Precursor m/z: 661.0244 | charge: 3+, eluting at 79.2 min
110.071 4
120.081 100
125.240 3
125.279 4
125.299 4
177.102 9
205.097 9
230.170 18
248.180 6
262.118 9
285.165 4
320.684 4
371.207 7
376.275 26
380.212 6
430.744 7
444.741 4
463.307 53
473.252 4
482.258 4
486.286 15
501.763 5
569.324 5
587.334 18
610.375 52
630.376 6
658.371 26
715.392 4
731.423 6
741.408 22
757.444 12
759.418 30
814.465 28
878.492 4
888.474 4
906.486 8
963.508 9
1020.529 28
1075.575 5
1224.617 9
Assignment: [TMT6plex]-AGQTATFGGFGFFSK[TMT6plex] (0.99)
Mods: a TMT 6/10/11-plex tag on the N-terminus and a TMT 6/10/11-plex tag on K15
Calculated monoisotopic mass: 1980.0511 Da
Precursor mass error: +0.1 ppm
Matched intensity: 88%
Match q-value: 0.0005
Taxon: Gadus morhua
Observed mass: 1980.051 Da
Order not fixed by the main ion series: A1-Q3
Annotation:
ion	m/z
immonium F	120.081
internal FG-CO	177.102
internal FG	205.097
tag ion	230.170
internal FGG	262.118
y(1)	376.275
y(2)	463.307
b(3)	486.286
b(4)-H2O	569.324
b(4)	587.334
y(3)	610.375
a(5)	630.376
b(5)	658.371
a(6)	731.423
b(6)-H2O	741.408
y(4)	757.444
b(6)	759.418
y(5)	814.465
a(7)	878.492
b(7)-H2O	888.474
b(7)	906.486
b(8)	963.508
b(9)	1020.529
y(8)	1075.575
b(11)	1224.617

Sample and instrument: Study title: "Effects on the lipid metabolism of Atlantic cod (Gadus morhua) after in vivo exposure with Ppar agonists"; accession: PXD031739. Derived from Gadus morhua. The sample: material: liver. Proteins were proteolysed with trypsin. Fragmentation was carried out by HCD, with Q Exactive as the instrument.